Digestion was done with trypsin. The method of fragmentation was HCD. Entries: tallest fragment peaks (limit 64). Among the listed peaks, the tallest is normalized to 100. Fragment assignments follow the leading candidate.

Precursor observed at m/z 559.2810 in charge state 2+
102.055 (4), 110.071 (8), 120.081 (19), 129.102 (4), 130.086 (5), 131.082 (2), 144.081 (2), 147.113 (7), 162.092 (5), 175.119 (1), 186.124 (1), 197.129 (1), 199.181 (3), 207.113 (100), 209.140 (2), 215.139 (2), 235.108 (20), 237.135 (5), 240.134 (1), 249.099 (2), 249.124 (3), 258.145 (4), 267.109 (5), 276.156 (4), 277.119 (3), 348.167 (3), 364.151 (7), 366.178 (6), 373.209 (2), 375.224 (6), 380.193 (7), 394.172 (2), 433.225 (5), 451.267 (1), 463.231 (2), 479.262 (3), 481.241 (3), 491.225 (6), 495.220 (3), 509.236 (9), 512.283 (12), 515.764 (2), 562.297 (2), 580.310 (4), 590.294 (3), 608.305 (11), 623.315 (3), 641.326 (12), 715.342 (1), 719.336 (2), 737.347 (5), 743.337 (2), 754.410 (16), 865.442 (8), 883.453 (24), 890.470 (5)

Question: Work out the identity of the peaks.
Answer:
207.113: a2
883.453: y7
235.108: b2
120.081: imm. F
754.410: y6
512.283: y4
641.326: y5
509.236: int. EIEH
110.071: imm. H
865.442: y7-H2O
380.193: int. IEH
147.113: y1
364.151: b3
366.178: int. EHV
375.224: y3
267.109: int. EH
130.086: y1-NH3
237.135: int. HV
433.225: y7-H2O(2+)
102.055: imm. E
258.145: y2-H2O
129.102: y1-H2O
276.156: y2
623.315: y5-H2O
479.262: int. IEHV
277.119: int. FE
249.124: int. FE-CO
348.167: int. EHV-H2O
495.220: int. EHVE
209.140: int. HV-CO
515.764: y8(2+)
743.337: b6
249.099: int. EH-H2O
715.342: a6

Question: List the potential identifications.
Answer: SFEIEHVEK, probability 0.99

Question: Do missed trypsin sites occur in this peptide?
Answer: No missed sites.